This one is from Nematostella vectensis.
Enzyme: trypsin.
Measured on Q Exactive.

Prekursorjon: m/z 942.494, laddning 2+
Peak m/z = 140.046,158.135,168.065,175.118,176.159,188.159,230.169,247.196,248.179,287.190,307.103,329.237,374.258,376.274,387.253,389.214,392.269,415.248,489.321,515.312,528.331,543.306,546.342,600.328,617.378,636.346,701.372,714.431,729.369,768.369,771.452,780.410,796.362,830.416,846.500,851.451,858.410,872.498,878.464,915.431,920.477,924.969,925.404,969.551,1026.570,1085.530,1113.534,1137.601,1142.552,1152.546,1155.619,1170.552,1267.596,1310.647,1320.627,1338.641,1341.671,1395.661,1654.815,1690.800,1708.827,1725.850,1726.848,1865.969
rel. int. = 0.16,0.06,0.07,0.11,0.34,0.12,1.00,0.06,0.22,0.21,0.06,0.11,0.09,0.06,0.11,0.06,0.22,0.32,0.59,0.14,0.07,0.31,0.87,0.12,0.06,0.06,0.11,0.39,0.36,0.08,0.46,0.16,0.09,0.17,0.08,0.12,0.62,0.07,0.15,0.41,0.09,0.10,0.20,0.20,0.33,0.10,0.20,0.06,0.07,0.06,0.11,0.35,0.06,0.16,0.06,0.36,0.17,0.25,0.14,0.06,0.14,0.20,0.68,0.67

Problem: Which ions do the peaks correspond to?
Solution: 230.169: tag ion | 287.190: b1+ | 376.274: y1+ | 387.253: a2+ | 415.248: b2+ | 489.321: y2+ | 515.312: a3+ | 528.331: y3-H2O+ | 543.306: b3+ | 546.342: y3+ | 600.328: b4+ | 617.378: y4+ | 701.372: a5+ | 714.431: y5+ | 729.369: b5+ | 771.452: y6+ | 830.416: a6+ | 858.410: b6+ | 872.498: y7+ | 915.431: b7+ | 969.551: y8+ | 1026.570: y9+ | 1085.530: a9+ | 1113.534: b9+ | 1137.601: y10-H2O+ | 1142.552: a10+ | 1152.546: b10-H2O+ | 1155.619: y10+ | 1170.552: b10+ | 1267.596: b11+ | 1310.647: a12+ | 1320.627: b12-H2O+ | 1338.641: b12+ | 1341.671: y12+ | 1395.661: b13+

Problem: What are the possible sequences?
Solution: (+229.16)-GQQGEEGPTGPAGP(+15.99)K(+229.16) (90%)

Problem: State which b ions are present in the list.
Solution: b1, b2, b3, b4, b5, b6, b7, b9, b10, b11, b12 and b13.

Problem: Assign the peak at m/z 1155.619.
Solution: m/z 1155.619 is assigned as y10+, that is, the last 10 residues (EGPTGPAGPK), charge 1+.